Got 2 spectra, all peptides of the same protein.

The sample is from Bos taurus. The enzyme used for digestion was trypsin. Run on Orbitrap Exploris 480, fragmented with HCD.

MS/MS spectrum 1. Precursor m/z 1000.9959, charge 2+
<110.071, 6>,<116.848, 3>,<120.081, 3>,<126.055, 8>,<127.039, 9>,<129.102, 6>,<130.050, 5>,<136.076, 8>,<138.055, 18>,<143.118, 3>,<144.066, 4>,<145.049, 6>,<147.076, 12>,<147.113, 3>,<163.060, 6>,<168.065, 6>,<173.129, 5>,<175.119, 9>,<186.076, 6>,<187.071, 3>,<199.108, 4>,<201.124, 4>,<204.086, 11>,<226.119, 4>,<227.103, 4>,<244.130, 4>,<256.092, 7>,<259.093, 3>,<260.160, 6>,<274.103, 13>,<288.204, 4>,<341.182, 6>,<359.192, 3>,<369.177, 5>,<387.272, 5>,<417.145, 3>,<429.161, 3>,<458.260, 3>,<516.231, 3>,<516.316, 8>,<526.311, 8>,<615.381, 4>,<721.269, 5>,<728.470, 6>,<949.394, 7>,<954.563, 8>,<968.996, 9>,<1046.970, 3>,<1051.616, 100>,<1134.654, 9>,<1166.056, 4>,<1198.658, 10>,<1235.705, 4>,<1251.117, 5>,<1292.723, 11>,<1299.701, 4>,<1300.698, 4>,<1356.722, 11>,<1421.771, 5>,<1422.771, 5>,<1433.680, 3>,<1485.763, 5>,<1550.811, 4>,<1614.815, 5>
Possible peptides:
  ADSIEEGTM[Oxidation]PPELVEVIR, probability 99%
Annotation:
ion	m/z
int(SI-CO)	173.129
y1	175.119
b2	187.071
int(PE-CO)	199.108
int(SI)	201.124
int(PE)	227.103
b3-H2O	256.092
int(EE)	259.093
b3	274.103
y2	288.204
b4-H2O	369.177
y3	387.272
b5	516.231
y4	516.316
y9^2	526.311
y5	615.381
y6	728.470
y8	954.563
precursor-CH4SO^2	968.996
y9	1051.616
y10-CH4SO	1134.654
y10	1198.658
y11-CH4SO	1235.705
y12-CH4SO	1292.723
y11	1299.701
y11 13C	1300.698
y12	1356.722
y13-CH4SO	1421.771
y13-CH4SO 13C	1422.771
y13	1485.763
y14-CH4SO	1550.811
y14	1614.815

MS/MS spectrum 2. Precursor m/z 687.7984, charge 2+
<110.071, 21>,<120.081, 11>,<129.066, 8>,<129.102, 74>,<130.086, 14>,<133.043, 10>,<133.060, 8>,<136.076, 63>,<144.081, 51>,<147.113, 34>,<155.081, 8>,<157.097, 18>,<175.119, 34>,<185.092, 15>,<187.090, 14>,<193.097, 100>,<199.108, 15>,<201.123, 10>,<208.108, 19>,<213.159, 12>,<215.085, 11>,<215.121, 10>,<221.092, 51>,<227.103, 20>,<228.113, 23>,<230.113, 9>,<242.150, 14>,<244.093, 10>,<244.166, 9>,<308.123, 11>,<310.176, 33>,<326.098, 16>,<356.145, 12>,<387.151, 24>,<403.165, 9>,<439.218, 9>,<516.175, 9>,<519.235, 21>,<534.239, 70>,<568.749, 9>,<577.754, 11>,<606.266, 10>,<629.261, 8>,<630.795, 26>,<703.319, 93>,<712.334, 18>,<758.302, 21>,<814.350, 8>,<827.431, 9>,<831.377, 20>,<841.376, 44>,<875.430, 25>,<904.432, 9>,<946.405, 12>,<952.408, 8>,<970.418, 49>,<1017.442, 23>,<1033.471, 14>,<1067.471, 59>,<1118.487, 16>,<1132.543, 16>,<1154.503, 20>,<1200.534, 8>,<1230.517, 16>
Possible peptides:
  GYSPEEC[Carbamidomethyl]LEYK, probability 99%
Annotation:
ion	m/z
y1-H2O	129.102
y1-NH3	130.086
imm(C(cam))	133.043
imm(Y)	136.076
y1	147.113
int(SP-CO)	157.097
int(SP)	185.092
a2	193.097
int(PE-CO)	199.108
b2	221.092
int(PE)	227.103
b3	308.123
y2	310.176
int(PEE)	356.145
int(EC[Carbamidomethyl]L)	403.165
y3	439.218
int(PEEC[Carbamidomethyl])	516.175
y8^2	534.239
y9-H2O^2	568.749
y9^2	577.754
int(PEEC[Carbamidomethyl]L)	629.261
y5	712.334
int(PEEC[Carbamidomethyl]LE)	758.302
y6	841.376
y7-H2O	952.408
y7	970.418
y8	1067.471
y9	1154.503

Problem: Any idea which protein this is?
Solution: Guanine nucleotide-binding protein G(t) subunit alpha-2 (GNAT2, P04696).

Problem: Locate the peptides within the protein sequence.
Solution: GYSPEECLEYK (60-70), ADSIEEGTMPPELVEVIR (111-128).

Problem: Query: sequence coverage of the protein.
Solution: Coverage 8% (29/354 residues).